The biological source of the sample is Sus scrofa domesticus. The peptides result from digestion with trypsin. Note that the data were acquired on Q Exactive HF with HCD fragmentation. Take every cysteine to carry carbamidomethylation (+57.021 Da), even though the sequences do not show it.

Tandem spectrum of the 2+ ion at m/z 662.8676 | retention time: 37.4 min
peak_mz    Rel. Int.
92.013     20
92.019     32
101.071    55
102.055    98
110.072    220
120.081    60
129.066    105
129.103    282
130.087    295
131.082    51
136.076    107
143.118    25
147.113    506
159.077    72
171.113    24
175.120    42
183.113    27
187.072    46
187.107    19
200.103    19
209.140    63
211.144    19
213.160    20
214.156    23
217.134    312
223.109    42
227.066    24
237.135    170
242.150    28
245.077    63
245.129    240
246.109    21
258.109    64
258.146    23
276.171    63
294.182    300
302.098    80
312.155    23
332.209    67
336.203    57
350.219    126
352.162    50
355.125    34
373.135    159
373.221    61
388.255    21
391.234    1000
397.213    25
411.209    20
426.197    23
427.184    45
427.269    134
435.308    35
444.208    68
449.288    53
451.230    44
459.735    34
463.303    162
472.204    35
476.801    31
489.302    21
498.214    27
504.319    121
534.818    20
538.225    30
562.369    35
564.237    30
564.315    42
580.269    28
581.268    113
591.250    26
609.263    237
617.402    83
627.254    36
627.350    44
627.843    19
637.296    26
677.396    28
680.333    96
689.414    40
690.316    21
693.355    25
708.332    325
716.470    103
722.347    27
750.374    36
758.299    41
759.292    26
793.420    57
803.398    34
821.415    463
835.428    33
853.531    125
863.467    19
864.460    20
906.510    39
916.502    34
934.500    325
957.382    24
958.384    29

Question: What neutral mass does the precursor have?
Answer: Taking the proton mass 1.00728 off the m/z and then multiplying by 2 gives 1323.721 Da.

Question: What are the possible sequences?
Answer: AGEDVHVLIPFK
Certainty: 0.99
Close rivals: nothing close

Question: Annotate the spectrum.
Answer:
101.071	a2
102.055	imm(E)
110.072	imm(H)
120.081	imm(F)
129.066	b2
129.103	y1-H2O
130.087	y1-NH3
147.113	y1
159.077	internal GE-CO
187.072	internal GE
209.140	internal VH-CO
211.144	internal IP
213.160	internal VL
217.134	internal PF-CO
227.066	internal ED-H2O
237.135	internal VH
245.077	internal ED
245.129	internal PF
258.109	b3
276.171	y2-H2O
294.182	y2
302.098	internal GED
336.203	internal VHV
350.219	internal HVL
352.162	internal DVH
355.125	b4-H2O
373.135	b4
373.221	y3-H2O
391.234	y3
411.209	b8++
427.269	y7++
444.208	a5
449.288	internal VHVL
451.230	internal DVHV
463.303	internal HVLI
472.204	b5
476.801	y8++
504.319	y4
581.268	a6
591.250	b6-H2O
609.263	b6
617.402	y5
627.350	y11++
680.333	a7
690.316	b7-H2O
708.332	b7
716.470	y6
793.420	a8
803.398	b8-H2O
821.415	b8
853.531	y7
906.510	a9
934.500	b9

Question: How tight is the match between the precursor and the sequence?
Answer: We calculate m/z 662.8666, so the error is +1.5 ppm.

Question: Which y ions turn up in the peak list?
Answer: y1, y2, y3, y4, y5, y6, y7, y8 and y11.

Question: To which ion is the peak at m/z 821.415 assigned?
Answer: m/z 821.415 corresponds to b8, i.e. the first 8 residues (AGEDVHVL), charge 1+.